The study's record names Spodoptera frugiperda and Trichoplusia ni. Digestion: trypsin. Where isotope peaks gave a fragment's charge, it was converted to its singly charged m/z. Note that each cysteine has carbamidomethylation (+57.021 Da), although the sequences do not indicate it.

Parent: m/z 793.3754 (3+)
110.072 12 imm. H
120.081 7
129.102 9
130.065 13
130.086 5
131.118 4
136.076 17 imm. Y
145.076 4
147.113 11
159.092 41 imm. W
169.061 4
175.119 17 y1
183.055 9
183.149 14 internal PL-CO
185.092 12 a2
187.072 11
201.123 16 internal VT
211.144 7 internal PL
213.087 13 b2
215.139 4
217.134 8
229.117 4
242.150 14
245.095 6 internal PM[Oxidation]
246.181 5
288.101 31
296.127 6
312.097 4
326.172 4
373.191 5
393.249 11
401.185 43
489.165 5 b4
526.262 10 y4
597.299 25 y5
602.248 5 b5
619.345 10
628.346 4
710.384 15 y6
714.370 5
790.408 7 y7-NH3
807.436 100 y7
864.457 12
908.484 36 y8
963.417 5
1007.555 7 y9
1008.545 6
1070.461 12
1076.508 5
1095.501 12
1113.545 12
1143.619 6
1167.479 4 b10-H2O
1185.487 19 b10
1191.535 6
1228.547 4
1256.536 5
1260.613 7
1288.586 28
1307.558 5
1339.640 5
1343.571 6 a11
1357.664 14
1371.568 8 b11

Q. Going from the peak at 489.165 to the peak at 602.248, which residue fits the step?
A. The observed gap, 113.083, agrees with the residue mass of leucine or isoleucine (L/I), 113.084.

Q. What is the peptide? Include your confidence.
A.
1. DPM[Oxidation]ELYHGPEWVTPLATSYR (confident)

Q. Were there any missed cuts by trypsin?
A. Count: 0.

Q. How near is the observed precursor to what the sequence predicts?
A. We calculate m/z 793.3756, so the error is -0.2 ppm.

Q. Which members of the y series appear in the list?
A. y1, y4, y5, y6, y7, y8 and y9.

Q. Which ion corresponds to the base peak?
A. m/z 807.436 is identified as y7, representing the last 7 residues (PLATSYR), charge 1+.